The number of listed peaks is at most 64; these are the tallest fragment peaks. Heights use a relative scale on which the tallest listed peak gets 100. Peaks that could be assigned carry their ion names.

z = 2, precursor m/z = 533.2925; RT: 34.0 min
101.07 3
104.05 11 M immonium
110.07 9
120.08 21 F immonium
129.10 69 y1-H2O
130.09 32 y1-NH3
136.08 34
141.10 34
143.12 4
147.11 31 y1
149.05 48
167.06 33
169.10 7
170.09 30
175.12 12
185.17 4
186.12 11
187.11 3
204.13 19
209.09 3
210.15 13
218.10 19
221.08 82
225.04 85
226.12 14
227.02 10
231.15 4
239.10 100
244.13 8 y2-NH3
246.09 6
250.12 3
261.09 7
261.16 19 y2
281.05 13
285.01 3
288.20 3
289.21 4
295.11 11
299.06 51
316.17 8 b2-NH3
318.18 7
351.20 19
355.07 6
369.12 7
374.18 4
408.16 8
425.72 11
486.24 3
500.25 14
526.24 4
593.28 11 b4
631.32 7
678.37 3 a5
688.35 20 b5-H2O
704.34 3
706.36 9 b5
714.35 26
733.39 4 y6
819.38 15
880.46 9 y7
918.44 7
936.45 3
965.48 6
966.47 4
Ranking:
1. K(+57.02)FMEIVNK [0.55]
2. (+57.02)-KFMEIVNK [0.35]
From protein: Aminotransferase (CD630_36640, Q181R8); Protein positions: 189-196; Neutral mass: 1064.570 Da

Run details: This one is from Clostridioides difficile 630. Experimental condition: strain: 630; material: spores; extract: total spore proteins, urea 8 M. The digest was prepared with trypsin. Run on Q Exactive HF, fragmented with HCD.